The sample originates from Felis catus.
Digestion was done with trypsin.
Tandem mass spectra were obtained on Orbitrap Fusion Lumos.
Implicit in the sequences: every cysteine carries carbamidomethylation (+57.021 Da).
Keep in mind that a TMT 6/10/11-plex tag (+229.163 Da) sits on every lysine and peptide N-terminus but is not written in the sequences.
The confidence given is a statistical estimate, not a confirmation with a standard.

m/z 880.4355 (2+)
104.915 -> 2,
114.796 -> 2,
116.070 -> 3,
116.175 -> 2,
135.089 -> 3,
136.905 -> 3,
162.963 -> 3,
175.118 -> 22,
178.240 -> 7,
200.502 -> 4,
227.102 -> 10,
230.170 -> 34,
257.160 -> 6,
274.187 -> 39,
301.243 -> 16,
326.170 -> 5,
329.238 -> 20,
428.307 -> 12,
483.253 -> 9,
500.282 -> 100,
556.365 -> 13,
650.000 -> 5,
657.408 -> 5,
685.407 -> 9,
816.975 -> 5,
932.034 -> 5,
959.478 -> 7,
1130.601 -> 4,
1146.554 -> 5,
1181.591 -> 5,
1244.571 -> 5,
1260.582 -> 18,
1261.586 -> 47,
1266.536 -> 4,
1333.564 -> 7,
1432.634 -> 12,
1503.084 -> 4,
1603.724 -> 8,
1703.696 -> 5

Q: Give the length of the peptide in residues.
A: Residues: 12.

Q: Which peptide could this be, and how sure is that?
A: VVQENCWDPEVR
Estimated probability: 0.99

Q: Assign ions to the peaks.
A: 175.118 -> y1 +R, 274.187 -> y2 +V, 500.282 -> y4 +PE, 329.238 -> b1 +V, 428.307 -> b2 +V, 556.365 -> b3 +Q, 685.407 -> b4 +E, 959.478 -> b6 +NC, 1260.582 -> b8 +WD, 257.160 -> y2-NH3, 483.253 -> y4-NH3, 301.243 -> a1, 657.408 -> a4, 227.102 -> PE internal, 326.170 -> PEV internal, 230.170 -> whole tag

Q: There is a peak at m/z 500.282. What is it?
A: That's y4 at m/z 500.282, in other words the last 4 residues (PEVR), charge 1+.

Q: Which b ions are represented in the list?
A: b1, b2, b3, b4, b6 and b8.